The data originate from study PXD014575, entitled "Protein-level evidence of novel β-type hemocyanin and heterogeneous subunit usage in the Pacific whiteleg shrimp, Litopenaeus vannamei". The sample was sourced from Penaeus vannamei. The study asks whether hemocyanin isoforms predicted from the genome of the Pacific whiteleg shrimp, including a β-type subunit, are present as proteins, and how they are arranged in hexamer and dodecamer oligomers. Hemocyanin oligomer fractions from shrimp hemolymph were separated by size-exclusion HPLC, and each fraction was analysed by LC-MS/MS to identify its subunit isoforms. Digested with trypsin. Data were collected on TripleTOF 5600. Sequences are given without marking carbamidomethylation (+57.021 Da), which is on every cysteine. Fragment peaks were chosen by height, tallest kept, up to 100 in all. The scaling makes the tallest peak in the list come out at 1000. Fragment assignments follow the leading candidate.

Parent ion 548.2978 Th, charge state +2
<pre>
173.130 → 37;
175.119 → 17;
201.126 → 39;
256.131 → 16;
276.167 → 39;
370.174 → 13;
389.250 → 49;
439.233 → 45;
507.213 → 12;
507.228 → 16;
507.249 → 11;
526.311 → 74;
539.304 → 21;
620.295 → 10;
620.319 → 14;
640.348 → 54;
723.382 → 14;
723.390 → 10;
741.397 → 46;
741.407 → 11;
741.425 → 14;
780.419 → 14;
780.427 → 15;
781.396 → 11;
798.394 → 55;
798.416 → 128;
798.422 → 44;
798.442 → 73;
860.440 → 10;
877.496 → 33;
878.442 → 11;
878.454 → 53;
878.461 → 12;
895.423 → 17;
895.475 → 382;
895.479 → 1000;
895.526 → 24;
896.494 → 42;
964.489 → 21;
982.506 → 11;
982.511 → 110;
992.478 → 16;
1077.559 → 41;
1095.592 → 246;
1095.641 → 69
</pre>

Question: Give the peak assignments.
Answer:
a2 173.130
y1 175.119
b2 201.126
internal-PGT 256.131
y2 276.167
internal-PGTN 370.174
y3 389.250
y8-H2O^2 439.233
internal-PGTNH 507.228
y4 526.311
internal-PGTNHI 620.319
y5 640.348
y6-H2O 723.390
y6 741.397
y7-H2O 780.419
y7-NH3 781.396
y7 798.422
y8-NH3 878.454
y8 895.475
y9-H2O 964.489
y9 982.506
parent 1095.592

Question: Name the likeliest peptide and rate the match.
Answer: LSPGTNHITR (confidence 99%)

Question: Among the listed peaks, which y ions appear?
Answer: y1, y2, y3, y4, y5, y6, y7, y8 and y9.

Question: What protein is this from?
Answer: Hemocyanin (A0A088MK65), residues 529 to 538.